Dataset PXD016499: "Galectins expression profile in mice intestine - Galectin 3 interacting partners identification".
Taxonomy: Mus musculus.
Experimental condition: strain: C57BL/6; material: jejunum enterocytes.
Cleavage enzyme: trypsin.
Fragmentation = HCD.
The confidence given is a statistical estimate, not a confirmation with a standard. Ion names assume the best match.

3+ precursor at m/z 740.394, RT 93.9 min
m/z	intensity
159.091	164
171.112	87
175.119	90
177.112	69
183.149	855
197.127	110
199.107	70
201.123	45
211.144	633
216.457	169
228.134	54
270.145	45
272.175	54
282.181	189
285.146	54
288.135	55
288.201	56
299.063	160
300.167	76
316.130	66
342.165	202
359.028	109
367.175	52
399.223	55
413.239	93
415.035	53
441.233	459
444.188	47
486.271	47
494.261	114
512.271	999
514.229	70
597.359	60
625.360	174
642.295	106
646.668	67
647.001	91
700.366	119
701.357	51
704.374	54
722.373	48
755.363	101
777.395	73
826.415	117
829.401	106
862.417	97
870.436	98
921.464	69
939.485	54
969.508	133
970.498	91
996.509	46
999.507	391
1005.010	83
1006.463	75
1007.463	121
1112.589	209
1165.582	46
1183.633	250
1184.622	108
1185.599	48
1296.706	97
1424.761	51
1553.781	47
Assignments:
m/z 700.37: y6
m/z 829.40: y7 +E
m/z 999.51: y9 +GL
m/z 1112.59: y10 +L
m/z 1183.63: y11 +A
m/z 1296.71: y12 +L
m/z 1424.76: y13 +Q
m/z 870.44: y15^2 +WE
m/z 969.51: y17^2 +PT
m/z 646.67: y17^3
m/z 1005.01: y18^2 +A
m/z 211.14: b2 +[Delta:H(2)C(2)]-AL
m/z 282.18: b3 +A
m/z 342.17: y6-17^2
m/z 704.37: y13-17^2
m/z 996.51: y18-17^2
m/z 777.40: b7-18
m/z 183.15: a2
m/z 171.11: internal LG
m/z 199.11: internal PT
m/z 201.12: internal TV
m/z 270.15: internal APT
m/z 288.14: internal TW
m/z 316.13: internal WE
m/z 413.24: internal LGLE
m/z 444.19: internal WEQ
m/z 514.23: internal PTWE
m/z 159.09: immonium W
m/z 647.00: y17^3 isotope
Potential peptides:
  [Delta:H(2)C(2)]-ALAPTWEQLALGLEHSETVK | 0.80
Measured neutral mass: 2218.160 Da